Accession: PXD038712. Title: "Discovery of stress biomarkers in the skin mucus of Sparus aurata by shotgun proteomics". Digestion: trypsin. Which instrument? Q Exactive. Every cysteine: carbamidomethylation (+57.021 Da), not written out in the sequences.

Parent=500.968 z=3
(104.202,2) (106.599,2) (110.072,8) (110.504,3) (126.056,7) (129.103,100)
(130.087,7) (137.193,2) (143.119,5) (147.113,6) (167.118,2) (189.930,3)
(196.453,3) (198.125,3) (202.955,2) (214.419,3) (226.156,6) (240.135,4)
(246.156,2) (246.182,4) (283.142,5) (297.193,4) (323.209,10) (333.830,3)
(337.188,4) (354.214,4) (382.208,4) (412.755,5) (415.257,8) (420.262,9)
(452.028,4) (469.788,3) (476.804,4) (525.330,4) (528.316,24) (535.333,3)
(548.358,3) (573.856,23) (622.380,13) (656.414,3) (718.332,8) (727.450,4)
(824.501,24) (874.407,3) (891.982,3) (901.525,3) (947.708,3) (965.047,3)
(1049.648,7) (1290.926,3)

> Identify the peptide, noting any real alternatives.
(ac)-SKPPPKPAKPGQVK (confidence 99%)

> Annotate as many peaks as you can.
129.103 [y1-H2O], 528.316 [y5], 824.501 [y8], 573.856 [y11^2+], 622.380 [y12^2+], 323.209 [internal-KPP], 420.262 [internal-KPPP], 415.257 [y12^3+], 1049.648 [y10], 130.087 [y1-NH3], 147.113 [y1], 283.142 [internal-PGQ], 412.755 [y8^2+], 240.135 [b2-H2O], 246.182 [y2], 297.193 [internal-KPA], 382.208 [internal-PGQV], 727.450 [y7], 525.330 [y10^2+], 337.188 [b3-H2O], 354.214 [internal-AKPG], 476.804 [y9^2+], 656.414 [y6]